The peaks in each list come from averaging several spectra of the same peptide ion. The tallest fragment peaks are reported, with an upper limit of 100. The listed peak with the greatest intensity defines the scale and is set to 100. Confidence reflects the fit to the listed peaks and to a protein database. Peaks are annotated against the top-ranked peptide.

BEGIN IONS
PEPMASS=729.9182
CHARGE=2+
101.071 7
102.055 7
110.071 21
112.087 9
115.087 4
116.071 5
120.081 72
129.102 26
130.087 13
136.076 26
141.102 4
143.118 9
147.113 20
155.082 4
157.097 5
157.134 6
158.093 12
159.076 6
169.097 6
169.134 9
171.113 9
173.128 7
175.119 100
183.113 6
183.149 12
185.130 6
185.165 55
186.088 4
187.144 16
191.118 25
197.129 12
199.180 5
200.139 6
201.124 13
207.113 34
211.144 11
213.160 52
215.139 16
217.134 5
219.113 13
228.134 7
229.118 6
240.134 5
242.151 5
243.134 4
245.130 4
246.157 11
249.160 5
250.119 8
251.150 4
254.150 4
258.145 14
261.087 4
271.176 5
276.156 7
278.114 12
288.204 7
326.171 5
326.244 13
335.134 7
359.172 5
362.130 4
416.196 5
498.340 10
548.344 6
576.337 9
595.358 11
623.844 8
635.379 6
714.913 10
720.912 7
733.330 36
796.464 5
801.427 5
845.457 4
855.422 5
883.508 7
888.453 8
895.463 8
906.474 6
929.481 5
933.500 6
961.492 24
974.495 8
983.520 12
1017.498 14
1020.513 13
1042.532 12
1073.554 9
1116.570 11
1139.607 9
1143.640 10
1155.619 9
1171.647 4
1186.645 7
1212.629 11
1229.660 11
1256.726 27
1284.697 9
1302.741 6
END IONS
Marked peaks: 112.087 immonium R-NH3 | 158.093 y1-NH3 | 175.119 y1 | 185.165 a2 | 213.160 b2 | 271.176 y2-NH3 | 288.204 y2 | 326.244 b3 | 498.340 y4 | 548.344 a5 | 576.337 b5 | 595.358 y5-NH3 | 623.844 y11++ | 720.912 p-H2O++ | 796.464 y7 | 883.508 y8 | 933.500 a9 | 961.492 b9 | 1017.498 y9-NH3 | 1116.570 y10-NH3 | 1229.660 y11-NH3
Proposed peptide: LVLVESPSNPLLR, carrying a sodium ion in place of a proton (+21.982 Da) at an undetermined site
Match confidence: 99%
Lower-ranked matches: none
Species: Escherichia coli

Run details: Source organism: Escherichia coli. Fragmentation = HCD.